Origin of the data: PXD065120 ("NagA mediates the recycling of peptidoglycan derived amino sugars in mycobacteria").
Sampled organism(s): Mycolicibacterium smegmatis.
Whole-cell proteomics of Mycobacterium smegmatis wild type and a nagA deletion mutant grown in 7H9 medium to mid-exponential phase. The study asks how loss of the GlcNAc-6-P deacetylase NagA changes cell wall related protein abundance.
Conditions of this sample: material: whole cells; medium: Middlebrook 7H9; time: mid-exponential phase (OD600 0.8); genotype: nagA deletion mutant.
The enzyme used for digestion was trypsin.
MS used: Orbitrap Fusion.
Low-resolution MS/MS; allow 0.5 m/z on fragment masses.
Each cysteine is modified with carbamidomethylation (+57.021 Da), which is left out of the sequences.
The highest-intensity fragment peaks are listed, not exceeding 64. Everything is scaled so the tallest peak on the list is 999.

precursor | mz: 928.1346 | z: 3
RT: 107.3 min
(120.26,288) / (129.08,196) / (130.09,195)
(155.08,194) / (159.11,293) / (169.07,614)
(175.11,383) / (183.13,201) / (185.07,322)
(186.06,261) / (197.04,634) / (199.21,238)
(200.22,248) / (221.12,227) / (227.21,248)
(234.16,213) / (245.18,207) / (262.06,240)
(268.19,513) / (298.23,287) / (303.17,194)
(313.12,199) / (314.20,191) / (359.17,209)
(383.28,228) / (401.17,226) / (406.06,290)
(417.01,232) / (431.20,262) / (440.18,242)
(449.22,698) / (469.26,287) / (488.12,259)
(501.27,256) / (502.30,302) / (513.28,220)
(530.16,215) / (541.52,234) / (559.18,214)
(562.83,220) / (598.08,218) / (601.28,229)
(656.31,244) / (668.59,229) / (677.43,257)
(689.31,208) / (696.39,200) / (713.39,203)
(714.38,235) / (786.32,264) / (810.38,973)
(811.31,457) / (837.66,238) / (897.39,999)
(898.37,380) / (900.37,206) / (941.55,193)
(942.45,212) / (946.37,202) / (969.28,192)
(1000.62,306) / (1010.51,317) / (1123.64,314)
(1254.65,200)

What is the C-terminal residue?
R, that is, arginine.

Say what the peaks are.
[(175.11, "y1"), (185.07, "b2"), (268.19, "b3-H2O"), (401.17, "y3"), (449.22, "y9(2+)"), (502.30, "y4"), (530.16, "b5"), (559.18, "y5"), (601.28, "b6"), (656.31, "y6"), (696.39, "b7-H2O or y7-NH3"), (713.39, "y7"), (714.38, "b7"), (810.38, "y8"), (811.31, "y8+i"), (897.39, "y9"), (898.37, "y9+i"), (900.37, "y18(2+)"), (1010.51, "y10"), (1123.64, "y11")]

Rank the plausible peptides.
LATEDAIAQAAADFDGVLLSPGPGTPER, 99%

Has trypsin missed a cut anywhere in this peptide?
There are none.

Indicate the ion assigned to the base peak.
m/z 897.39, ion y9, the last 9 residues (SPGPGTPER), charge 1+.

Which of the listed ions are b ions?
b2, b5, b6 and b7.